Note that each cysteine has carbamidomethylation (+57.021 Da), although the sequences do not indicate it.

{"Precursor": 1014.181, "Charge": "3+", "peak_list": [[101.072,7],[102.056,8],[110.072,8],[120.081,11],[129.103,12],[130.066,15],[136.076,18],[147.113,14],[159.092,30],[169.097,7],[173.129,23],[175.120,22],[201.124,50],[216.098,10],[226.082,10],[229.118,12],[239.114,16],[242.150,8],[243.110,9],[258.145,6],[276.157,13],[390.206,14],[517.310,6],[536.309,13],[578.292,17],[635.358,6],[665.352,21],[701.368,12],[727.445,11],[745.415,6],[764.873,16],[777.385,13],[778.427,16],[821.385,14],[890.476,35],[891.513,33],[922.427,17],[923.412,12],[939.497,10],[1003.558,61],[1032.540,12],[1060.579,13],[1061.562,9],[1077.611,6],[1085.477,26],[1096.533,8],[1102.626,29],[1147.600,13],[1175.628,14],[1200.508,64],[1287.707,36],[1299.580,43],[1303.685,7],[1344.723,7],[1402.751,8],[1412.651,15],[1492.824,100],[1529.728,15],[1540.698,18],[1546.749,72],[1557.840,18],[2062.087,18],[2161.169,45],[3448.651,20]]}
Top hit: HTPELAQLIVNAGGVGALVDYTNESTGSAR, probability 0.99
Modifications: none | Chemical formula: C130H210N38O46 | Theoretical neutral mass: 3039.5261 Da | Share of listed intensity explained: 44% | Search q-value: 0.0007 | Protein match: Sperm-associated antigen 6 (TB927.1.2670, Q4GYV5) | Protein positions: 281-310 | Protein's organism: Trypanosoma brucei | Observed mass: 3039.521 Da | Residues the ladder does not order: H1-T2, P3-L5, A6-Q7, N11-A12, N23-T26, G27-A29
Peak assignments: imm(Q) (101.072) | imm(E) (102.056) | imm(H) (110.072) | imm(Y) (136.076) | y1 (175.120) | internal TN (216.098) | b2 (239.114) | internal QL (242.150) | internal NAG (243.110) | y4 (390.206) | b5 (578.292) | b12-H2O²⁺ (635.358) | b14²⁺ (701.368) | b7 (777.385) | y8 (821.385) | b8 (890.476) | y9 (922.427) | b9 (1003.558) | y10 (1085.477) | b10 (1102.626) | y11 (1200.508) | b12 (1287.707) | y12 (1299.580) | b13 (1344.723) | y13 (1412.651) | y15 (1540.698) | b16 (1557.840)

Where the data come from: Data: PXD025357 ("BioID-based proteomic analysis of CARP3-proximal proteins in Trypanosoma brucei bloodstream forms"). Biological source: Trypanosoma brucei. Recorded for this sample: material: cells; time: bloodstream form. Cleaved with trypsin. The mass spectrometer was Q Exactive. Fragment m/z values are singly charged equivalents where a charge could be assigned, and as recorded otherwise.